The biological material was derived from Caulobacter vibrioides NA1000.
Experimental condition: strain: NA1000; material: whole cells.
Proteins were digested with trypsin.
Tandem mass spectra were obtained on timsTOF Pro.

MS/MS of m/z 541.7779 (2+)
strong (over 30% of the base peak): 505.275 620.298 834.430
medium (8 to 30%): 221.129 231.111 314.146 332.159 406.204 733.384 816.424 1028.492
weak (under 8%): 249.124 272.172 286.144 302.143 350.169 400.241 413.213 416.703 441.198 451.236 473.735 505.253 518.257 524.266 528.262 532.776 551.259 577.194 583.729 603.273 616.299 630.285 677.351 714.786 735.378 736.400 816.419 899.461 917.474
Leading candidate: FTTIDVSSGR
Confidence: 99%
Mods: none | Calculated monoisotopic mass: 1081.5404 Da | Matched intensity: 77% | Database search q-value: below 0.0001
Peak labels: {"y4": 406.204, "y5": 505.275, "y6": 620.298, "y7": 733.384, "y8": 834.430, "b2": 249.124, "b3": 350.169, "b6": 677.351, "y3-NH3": 302.143, "y6-NH3": 603.273, "y8-H2O": 816.419, "y9-H2O": 917.474, "b2-H2O": 231.111, "b3-H2O": 332.159, "a2": 221.129, "prec-H2O++": 532.776}